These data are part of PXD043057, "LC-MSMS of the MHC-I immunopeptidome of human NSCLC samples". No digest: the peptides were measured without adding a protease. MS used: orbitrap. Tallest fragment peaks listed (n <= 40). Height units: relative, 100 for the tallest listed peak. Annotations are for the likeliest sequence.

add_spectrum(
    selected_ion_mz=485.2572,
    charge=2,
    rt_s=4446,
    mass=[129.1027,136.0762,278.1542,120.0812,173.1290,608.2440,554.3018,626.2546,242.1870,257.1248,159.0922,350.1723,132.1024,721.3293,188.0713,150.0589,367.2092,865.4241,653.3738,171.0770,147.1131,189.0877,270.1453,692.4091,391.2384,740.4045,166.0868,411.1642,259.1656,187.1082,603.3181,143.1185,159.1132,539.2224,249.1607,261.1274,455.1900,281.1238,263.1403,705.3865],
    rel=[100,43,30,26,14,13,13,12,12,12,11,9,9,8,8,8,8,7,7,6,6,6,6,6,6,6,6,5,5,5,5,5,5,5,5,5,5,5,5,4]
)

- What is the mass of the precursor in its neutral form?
  968.500 Da. Working: subtract the proton mass 1.00728 from the m/z, then multiply by 2.

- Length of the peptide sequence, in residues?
  9 residues.

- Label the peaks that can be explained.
  150.0589 y1 +M | 278.1542 y2 +K | 391.2384 y3 +L | 554.3018 y4 +Y | 653.3738 y5 +V | 740.4045 y6 +S | 261.1274 y2-17 | 350.1723 int(SVY) | 136.0762 imm Y

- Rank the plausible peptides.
  - AGTSVYLKM	0.99

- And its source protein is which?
  L-serine dehydratase/L-threonine deaminase (SDS, P20132), residues 23 to 31.